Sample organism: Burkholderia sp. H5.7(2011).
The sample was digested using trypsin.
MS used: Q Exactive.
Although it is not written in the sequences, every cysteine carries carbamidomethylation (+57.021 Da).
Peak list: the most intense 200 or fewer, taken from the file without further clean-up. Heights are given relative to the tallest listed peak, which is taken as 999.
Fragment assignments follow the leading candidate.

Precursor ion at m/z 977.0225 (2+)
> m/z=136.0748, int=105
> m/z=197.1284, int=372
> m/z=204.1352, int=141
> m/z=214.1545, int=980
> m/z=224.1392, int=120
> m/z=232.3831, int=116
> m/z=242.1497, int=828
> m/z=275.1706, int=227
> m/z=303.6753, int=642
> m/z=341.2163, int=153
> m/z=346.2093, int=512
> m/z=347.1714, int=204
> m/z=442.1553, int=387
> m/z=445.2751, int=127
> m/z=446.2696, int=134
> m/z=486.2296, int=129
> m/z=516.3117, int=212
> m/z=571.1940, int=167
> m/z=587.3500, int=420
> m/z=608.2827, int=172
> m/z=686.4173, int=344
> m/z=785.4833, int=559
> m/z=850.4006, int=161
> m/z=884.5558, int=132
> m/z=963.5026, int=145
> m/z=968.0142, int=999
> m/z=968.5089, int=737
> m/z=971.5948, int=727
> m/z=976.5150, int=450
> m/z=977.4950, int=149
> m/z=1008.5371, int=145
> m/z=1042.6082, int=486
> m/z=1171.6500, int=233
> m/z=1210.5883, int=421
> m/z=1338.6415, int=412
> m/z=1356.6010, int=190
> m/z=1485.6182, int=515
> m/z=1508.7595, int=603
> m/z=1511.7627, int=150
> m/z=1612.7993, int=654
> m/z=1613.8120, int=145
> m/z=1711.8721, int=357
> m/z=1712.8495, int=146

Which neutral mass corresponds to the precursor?
Taking the proton mass 1.00728 off the m/z and then multiplying by 2 gives 1952.030 Da.

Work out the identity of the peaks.
968.0142 [precursor-H2O++], 242.1497 [int. VAA], 968.5089 [precursor-H2O++ iso1], 971.5948 [y11], 1612.7993 [y18-NH3], 1508.7595 [b16], 785.4833 [y9], 346.2093 [y4], 1042.6082 [y12], 587.3500 [y7], 197.1284 [a2], 1711.8721 [y19-NH3], 686.4173 [y8], 1171.6500 [y13], 275.1706 [y3], 516.3117 [y6], 341.2163 [int. VVAA], 1511.7627 [y17-NH3], 1613.8120 [y18-NH3 iso1], 204.1352 [y2], 884.5558 [y10], 445.2751 [y5]

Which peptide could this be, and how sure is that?
[-17.0265]-QIVTNGGEEASVVVAAVAAGK
Confidence in the match: 0.99

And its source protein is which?
Chaperonin GroEL (groEL, Q9ZFE0, Burkholderia cepacia), residues 453 to 473; number of other genes with the same peptide: 3.

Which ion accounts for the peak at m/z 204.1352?
You are looking at y2 at m/z 204.1352, which corresponds to the last 2 residues (GK), charge 1+.

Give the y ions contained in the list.
y2, y3, y4, y5, y6, y7, y8, y9, y10, y11, y12 and y13.

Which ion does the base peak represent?
The annotation at m/z 968.0142 is precursor-H2O++, which stands for the whole peptide after loss of water.